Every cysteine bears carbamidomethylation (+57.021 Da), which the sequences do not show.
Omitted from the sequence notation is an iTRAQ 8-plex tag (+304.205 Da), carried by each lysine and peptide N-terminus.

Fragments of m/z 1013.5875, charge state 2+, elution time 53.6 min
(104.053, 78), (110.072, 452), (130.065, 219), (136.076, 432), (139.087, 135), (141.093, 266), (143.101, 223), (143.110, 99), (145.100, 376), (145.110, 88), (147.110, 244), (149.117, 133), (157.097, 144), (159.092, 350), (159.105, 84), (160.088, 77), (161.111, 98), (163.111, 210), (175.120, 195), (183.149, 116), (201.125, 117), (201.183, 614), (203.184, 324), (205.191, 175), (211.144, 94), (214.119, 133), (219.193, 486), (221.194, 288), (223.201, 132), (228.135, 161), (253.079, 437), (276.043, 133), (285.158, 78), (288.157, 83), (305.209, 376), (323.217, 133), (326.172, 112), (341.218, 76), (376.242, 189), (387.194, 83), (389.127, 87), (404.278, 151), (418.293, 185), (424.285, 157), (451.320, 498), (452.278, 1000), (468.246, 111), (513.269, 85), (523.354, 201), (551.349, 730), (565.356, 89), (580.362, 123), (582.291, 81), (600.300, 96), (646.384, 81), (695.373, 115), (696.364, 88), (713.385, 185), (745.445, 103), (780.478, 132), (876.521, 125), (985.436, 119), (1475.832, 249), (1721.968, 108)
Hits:
1. FVPLDQLESLEK	confident, 99%
Formula: C79[13C]14H152N20[15N]2O27; Monoisotopic mass: 2025.1608 Da; Share of listed intensity explained: 25%; Cleavages seen: 6 of 11; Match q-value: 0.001; From protein: Replication protein A subunit (C7M84_021125, A0A423SAB9); Protein's organism: Penaeus vannamei; Residues the ladder does not order: P3-D5, Q6-E8, S9-L10
Ion assignments: y_1+ = 451.320 | y_2+ = 580.362 | y_4+ = 780.478 | y_10+ = 1475.832 | b_1+ = 452.278 | b_2+ = 551.349 | b_5+ = 876.521 | a_1+ = 424.285 | a_2+ = 523.354 | internal PLD = 326.172

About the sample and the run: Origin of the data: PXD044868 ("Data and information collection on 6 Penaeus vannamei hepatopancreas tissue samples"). The sample was prepared from Penaeus vannamei. Experimental condition: material: hepatopancreas; treatment: white spot syndrome virus infection; time: 12 h post infection. Proteins were digested with trypsin. Recorded on Q Exactive HF.